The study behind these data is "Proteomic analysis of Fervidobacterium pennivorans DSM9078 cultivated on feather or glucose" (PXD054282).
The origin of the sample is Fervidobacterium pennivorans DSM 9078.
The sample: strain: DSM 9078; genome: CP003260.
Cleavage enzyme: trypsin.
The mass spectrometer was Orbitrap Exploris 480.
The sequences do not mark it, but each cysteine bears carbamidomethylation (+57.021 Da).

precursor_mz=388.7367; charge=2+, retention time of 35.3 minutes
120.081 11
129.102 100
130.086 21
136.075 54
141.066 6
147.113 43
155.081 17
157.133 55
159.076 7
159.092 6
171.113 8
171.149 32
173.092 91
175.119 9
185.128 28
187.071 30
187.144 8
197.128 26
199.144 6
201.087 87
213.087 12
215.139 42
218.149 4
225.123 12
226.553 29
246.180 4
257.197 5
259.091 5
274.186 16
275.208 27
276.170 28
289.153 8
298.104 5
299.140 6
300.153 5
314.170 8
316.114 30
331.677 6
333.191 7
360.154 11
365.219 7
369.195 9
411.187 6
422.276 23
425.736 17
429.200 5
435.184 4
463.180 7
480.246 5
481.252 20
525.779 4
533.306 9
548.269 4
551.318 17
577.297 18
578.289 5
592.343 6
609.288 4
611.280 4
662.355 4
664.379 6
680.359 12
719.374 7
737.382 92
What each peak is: 147.11 (y1), 246.18 (y2), 592.34 (y6), 185.13 (b2), 129.10 (y1-H2O), 130.09 (y1-NH3), 157.13 (a2), 120.08 (Imm-F)
Shortlist:
* LAGAAFVK	85%
* another sequence or form	15%
Modified residues: none
Share of listed intensity explained: 22%
Backbone bonds with an ion: 3 of 7
Protein: Deoxyribose-phosphate aldolase (deoC, H9U9N2)
Protein positions: 172-179
Organism: Fervidobacterium pennivorans
Neutral mass: 775.459 Da
Probably co-isolated: IAELGEEFKK [z=3] - 275.21 (y2), 314.17 (b3), 422.28 (y3), 551.32 (y4), 680.36 (y5), 737.38 (y6)